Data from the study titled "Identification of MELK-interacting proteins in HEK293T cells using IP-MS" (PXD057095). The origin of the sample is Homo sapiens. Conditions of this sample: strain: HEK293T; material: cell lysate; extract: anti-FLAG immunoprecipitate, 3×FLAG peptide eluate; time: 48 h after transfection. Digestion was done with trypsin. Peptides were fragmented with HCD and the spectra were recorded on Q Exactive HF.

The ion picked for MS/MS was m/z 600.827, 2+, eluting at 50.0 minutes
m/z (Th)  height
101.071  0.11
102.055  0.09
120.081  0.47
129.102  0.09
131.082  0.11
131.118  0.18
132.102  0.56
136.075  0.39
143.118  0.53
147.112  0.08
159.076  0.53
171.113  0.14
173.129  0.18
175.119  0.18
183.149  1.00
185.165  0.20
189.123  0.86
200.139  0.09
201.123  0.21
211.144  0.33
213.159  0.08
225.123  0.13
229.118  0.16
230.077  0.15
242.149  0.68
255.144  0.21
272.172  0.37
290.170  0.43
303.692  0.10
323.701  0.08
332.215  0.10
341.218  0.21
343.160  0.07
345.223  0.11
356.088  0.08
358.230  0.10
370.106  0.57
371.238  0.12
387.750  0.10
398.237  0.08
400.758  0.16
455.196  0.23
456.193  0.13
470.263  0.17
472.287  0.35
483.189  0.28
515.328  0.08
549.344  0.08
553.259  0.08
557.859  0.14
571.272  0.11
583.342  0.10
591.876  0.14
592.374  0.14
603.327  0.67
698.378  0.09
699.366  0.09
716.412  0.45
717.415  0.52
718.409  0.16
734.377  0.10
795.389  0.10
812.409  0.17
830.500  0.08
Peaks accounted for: [(132.102, "y(1) +L"), (189.123, "y(2) +G"), (290.170, "y(3) +T"), (242.149, "b(2) +LQ"), (341.218, "b(3) +V"), (470.263, "b(4) +E"), (583.342, "b(5) +L"), (698.378, "b(6) +D"), (812.409, "b(7) +N"), (171.113, "y(2)-H2O"), (225.123, "b(2)-NH3"), (795.389, "b(7)-NH3"), (343.160, "int. LDN"), (101.071, "imm(Q)"), (102.055, "imm(E)")]
Best match: LQVELDNVTGL, almost certain
Chemical formula: C52H89N13O19
Intensity explained: 26%
Bond coverage: 9 of 10
Protein match: Myosin-9 (MYH9, P35579)
Position in protein: 1278-1288
Taxon: Homo sapiens
Precursor neutral mass: 1199.639 Da
Termini: one end was not made by the enzyme